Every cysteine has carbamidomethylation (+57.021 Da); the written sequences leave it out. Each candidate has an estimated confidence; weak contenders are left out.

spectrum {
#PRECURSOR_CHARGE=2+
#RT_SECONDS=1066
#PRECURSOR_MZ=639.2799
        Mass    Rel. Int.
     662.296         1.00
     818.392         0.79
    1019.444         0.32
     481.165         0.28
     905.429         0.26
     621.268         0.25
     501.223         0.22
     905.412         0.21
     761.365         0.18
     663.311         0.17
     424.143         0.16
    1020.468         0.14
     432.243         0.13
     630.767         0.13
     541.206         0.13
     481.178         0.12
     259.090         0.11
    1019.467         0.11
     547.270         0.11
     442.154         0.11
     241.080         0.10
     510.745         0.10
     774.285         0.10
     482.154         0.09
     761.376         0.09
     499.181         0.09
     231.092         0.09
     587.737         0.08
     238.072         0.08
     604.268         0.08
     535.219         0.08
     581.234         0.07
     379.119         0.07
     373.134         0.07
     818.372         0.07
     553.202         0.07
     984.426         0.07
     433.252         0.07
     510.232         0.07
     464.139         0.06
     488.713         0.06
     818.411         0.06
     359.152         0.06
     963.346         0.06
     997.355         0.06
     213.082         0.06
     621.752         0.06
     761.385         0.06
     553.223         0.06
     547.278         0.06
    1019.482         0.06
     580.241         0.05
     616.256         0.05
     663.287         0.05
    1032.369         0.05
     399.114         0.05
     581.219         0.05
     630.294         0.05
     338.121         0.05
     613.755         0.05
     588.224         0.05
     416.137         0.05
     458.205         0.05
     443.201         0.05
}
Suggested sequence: EENSGVDDADVK
Confidence: 99%
Modifications: none
Calculated mass: 1276.5419 Da
Precursor error: +2.6 ppm
Explained intensity: 48%
Backbone bonds with an ion: 8 of 11
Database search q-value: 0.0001
Protein match: Chromosome partition protein Smc (NEF87_002546, A0ABY6HUL0)
Species: Candidatus Lokiarchaeum
Marked peaks:
ion	m/z
y4	432.243
y5 +D	547.270
y6 +D	662.296
y7 +V	761.365
y8 +G	818.392
y9 +S	905.429
y10 +N	1019.467
y10++	510.232
b2 +EE	259.090
b3 +N	373.134
b6 +SGV	616.256
b10	1032.369
y10-H2O++	501.223
b2-H2O	241.080
b4-H2O	442.154
b5-H2O	499.181
precursor-NH3++	630.767
internal-SGVD	359.152
y10 M+1	1020.468

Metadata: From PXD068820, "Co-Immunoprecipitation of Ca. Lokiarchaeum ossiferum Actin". Species sampled: Candidatus Lokiarchaeum ossiferum. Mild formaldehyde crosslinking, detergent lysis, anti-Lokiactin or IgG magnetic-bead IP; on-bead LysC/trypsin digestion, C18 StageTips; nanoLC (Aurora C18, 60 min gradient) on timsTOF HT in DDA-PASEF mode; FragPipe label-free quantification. Sample details: material: formaldehyde-crosslinked cell lysate; treatment: anti-Lokiactin antibody pull-down; extract: immunoprecipitation, on-bead digest. The sample was digested using trypsin. Instrument of acquisition: timsTOF HT.